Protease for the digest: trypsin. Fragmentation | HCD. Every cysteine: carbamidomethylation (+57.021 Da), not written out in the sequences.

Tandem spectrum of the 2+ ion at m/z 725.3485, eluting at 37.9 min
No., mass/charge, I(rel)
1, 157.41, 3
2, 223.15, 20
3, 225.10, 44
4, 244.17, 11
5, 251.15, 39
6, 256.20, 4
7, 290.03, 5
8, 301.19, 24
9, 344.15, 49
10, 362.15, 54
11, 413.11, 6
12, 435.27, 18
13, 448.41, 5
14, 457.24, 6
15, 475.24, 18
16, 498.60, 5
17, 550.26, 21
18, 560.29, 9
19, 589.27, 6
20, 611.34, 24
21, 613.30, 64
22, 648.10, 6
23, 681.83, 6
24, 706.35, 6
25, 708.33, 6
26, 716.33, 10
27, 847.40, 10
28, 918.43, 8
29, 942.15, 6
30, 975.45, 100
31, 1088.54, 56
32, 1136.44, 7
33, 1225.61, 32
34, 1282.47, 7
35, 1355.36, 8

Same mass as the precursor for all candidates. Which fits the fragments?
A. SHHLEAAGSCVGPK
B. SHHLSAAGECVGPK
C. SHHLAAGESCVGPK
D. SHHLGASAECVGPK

D, peptide SHHLGASAECVGPK.

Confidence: secure, 99%
Fragment annotation: y(10) 975.45 | y(12)^2 613.30 | y(11) 1088.54 | b(3) 362.15 | b(3)-H2O 344.15 | b(2) 225.10 | HL internal 251.15 | y(12) 1225.61 | y(3) 301.19 | HL-CO internal 223.15 | b(4) 475.24 | y(2) 244.17 | y(8) 847.40 | y(5) 560.29 | y(9) 918.43 | y(13)^2 681.83